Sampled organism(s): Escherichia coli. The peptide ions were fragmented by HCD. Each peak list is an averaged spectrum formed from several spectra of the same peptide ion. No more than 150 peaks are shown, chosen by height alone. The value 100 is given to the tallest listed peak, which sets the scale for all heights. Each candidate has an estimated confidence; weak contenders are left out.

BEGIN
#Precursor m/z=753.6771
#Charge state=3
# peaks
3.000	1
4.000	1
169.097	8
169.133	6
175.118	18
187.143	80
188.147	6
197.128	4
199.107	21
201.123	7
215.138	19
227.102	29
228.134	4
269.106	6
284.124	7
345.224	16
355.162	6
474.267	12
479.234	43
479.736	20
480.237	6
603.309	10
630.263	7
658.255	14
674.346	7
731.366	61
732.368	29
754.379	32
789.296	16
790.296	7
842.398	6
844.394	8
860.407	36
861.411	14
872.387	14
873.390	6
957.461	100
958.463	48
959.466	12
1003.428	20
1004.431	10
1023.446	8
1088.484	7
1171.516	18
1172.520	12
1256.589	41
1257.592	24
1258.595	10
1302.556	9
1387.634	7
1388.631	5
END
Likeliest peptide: TLNENYHMPAMPEGAEEGIR
How sure: confident, 99%
PTMs: none
Intensity explained: 89%
Cleavages seen: 12 of 19
Protein's organism: Escherichia coli
Identified fragments: 175.12 = y1 | 345.22 = y3 | 474.27 = y4 | 603.31 = y5 | 674.35 = y6 | 731.37 = y7 | 860.41 = y8 | 957.46 = y9 | 479.23 = y9++ | 1256.59 = y12 | 1387.63 = y13 | 215.14 = b2 | 872.39 = b7 | 1003.43 = b8 | 1171.52 = b10 | 1302.56 = b11 | 842.40 = y8-H2O | 197.13 = b2-H2O | 187.14 = a2 | 844.39 = a7 | 169.10 = PA internal | 199.11 = PE-CO internal | 227.10 = PE internal | 228.13 = LN internal | 269.11 = HM internal | 284.12 = PEG internal | 355.16 = PEGA internal | 188.15 = a2 isotope | 479.74 = y9++ isotope | 480.24 = y9++ 2nd isotope | 732.37 = y7 isotope | 861.41 = y8 isotope | 873.39 = b7 isotope | 958.46 = y9 isotope | 959.47 = y9 2nd isotope | 1004.43 = b8 isotope | 1172.52 = b10 isotope | 1257.59 = y12 isotope | 1258.60 = y12 2nd isotope | 1388.63 = y13 isotope